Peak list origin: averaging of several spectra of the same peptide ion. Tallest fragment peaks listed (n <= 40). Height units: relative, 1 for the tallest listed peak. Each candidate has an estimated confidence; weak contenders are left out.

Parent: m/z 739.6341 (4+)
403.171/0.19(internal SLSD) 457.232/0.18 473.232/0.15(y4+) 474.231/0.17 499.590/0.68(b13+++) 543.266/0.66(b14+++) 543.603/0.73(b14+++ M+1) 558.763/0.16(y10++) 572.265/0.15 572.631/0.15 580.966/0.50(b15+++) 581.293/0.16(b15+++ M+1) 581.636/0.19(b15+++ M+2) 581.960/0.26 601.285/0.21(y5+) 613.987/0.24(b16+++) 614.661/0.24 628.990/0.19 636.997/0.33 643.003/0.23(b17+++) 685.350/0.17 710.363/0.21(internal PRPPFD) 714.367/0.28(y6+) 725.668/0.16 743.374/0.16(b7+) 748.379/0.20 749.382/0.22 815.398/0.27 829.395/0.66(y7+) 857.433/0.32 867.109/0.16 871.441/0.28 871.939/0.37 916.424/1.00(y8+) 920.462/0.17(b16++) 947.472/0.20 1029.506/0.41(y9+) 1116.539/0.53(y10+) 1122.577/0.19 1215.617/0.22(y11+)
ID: HGTPRPPFDHLIQMLVSLSDIQNPDK
Confidence in the match: 90%
Lower-ranked matches: -
Modified residues: none
Chemical formula: C131H207N37O39S
Calculated mass: 2954.5073 Da
Matched intensity: 65%
Order taken from the database: H1-P7, F8-Q13, N23-K26

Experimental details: Derived from Zea mays. The experiment used CID for fragmentation.